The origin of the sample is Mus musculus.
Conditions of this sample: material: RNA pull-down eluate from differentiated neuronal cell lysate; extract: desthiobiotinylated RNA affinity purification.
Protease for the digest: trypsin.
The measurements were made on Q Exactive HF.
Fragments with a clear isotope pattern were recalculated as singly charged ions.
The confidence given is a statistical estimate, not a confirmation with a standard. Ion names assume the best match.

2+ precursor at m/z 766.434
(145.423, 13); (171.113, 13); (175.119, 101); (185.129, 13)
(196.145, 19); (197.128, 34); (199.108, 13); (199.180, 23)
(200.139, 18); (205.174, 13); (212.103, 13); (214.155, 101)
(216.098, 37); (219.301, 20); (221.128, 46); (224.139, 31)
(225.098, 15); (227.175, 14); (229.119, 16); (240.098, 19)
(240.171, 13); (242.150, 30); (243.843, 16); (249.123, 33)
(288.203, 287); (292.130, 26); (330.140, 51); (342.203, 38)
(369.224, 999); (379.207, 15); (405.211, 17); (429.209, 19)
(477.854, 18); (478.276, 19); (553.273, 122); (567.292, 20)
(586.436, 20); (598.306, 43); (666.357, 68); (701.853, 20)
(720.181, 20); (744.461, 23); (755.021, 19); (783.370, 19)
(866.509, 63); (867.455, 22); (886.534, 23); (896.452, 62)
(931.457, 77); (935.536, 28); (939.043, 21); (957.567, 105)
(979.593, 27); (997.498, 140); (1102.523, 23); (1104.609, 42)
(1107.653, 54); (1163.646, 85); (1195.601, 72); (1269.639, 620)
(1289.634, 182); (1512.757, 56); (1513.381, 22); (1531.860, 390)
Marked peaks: y1 = 175.119 | y3 = 369.224 | y8 = 866.509 | y9 = 979.593 | y10 = 1107.653 | b5 = 553.273 | b6 = 666.357 | b9 = 935.536 | b11 = 1163.646 | precursor = 1531.860 | internal-HQL = 379.207 | internal-HQLV = 478.276
Candidates:
1. LSSHQLVAVLDPPR (confidence 90%)
Modifications: none | Chemical formula: C68H114N20O20 | Calculated monoisotopic mass: 1530.8518 Da | Share of listed intensity explained: 42% | Cleavages seen: 6 of 13 | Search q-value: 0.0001 | Protein's organism: Mus musculus | Order not fixed by the main ion series: L1-H4, V7-V9, L10-D11